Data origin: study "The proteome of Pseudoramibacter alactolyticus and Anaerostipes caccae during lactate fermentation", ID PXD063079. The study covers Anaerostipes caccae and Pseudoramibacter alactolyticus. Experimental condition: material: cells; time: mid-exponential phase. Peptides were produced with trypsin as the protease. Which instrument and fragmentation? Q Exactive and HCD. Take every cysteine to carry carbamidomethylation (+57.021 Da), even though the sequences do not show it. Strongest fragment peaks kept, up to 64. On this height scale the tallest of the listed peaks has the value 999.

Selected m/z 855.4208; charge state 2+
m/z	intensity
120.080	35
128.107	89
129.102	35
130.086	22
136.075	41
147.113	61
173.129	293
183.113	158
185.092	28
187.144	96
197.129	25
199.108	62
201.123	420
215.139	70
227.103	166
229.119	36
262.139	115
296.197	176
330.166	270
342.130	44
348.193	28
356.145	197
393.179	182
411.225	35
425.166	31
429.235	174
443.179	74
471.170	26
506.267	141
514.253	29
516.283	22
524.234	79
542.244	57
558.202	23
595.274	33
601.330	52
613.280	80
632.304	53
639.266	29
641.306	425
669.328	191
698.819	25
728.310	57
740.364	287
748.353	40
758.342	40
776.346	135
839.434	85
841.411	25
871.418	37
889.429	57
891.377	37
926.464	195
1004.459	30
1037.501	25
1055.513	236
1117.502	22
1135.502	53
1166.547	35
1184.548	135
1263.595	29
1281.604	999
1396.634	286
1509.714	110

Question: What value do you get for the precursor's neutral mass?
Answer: Take the m/z, subtract 1.00728, multiply what remains by 2, and you get 1708.827 Da.

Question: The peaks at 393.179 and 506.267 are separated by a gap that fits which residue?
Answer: Gap 113.088: leucine or isoleucine (L/I), residue mass 113.084.

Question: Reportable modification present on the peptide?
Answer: No, there is none to report.

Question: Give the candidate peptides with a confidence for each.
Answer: VTLDPEESVAYIMDK, 0.99

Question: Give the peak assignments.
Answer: y1 147.113 | y2 262.139 | y3 393.179 | y4 506.267 | y5 669.328 | y6 740.364 | y7 839.434 | y8 926.464 | y9 1055.513 | y10 1184.548 | y11 1281.604 | y11++ 641.306 | y12 1396.634 | y12++ 698.819 | y13 1509.714 | b2 201.123 | b4 429.235 | y1-H2O 129.102 | y1-NH3 130.086 | y9-H2O 1037.501 | y10-H2O 1166.547 | y11-H2O 1263.595 | y11-H2O++ 632.304 | b2-H2O 183.113 | b3-H2O 296.197 | b4-H2O 411.225 | a2 173.129 | int TL-CO 187.144 | int TL-H2O 197.129 | int PE-CO 199.108 | int TL 215.139 | int PE 227.103 | int LD 229.119 | int TLD 330.166 | int DPE 342.130 | int AYI 348.193 | int PEE 356.145 | int PEES 443.179 | int DPEE 471.170 | int PEESV 542.244 | int PEESVA 613.280 | immonium Y 136.075

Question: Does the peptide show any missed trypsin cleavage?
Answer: No, none.

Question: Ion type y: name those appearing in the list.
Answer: y1, y2, y3, y4, y5, y6, y7, y8, y9, y10, y11, y12 and y13.

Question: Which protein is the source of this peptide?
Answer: Electron transfer flavoprotein small subunit (ANACAC_00252, B0M9N0, Anaerostipes caccae), residues 239 to 253.